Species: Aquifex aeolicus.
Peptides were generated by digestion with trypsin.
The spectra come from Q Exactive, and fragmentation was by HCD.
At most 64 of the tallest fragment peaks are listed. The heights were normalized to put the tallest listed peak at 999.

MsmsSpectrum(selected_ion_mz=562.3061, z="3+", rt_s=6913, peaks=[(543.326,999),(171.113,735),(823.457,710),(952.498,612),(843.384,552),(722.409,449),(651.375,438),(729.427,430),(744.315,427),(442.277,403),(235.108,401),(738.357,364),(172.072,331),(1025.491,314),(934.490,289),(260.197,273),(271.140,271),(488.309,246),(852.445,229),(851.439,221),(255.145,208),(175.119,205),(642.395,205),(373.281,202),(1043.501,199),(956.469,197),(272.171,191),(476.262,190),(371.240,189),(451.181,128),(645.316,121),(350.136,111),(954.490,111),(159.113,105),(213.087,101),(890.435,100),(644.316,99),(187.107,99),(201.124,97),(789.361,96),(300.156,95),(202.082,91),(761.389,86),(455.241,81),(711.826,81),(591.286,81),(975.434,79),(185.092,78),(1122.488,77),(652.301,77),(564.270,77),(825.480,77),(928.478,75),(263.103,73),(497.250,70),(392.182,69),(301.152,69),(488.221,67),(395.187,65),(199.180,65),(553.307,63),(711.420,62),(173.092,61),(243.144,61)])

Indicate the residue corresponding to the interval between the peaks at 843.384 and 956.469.
Taking the difference yields 113.085, in agreement with leucine or isoleucine (L/I), residue mass 113.084.

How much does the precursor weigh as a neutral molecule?
M = (m/z − 1.00728) × 3 = 1683.896 Da.

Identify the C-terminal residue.
Arginine [R].

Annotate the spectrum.
175.12	y1 +R
272.17	y2 +P
371.24	y3 +V
442.28	y4 +A
543.33	y5 +T
642.40	y6 +V
729.43	y7 +S
744.32	b6
843.38	b7 +V
956.47	b8 +L
1043.50	b9 +S
255.15	y2-NH3
711.42	y7-H2O
825.48	y8-NH3
1025.49	b9-H2O
928.48	a8

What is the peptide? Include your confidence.
1) DDDRIEVLSVTAVPR 0.90

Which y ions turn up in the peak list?
y1, y2, y3, y4, y5, y6 and y7.

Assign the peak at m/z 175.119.
m/z 175.119 is labelled y1, which refers to the last residue (R), charge 1+.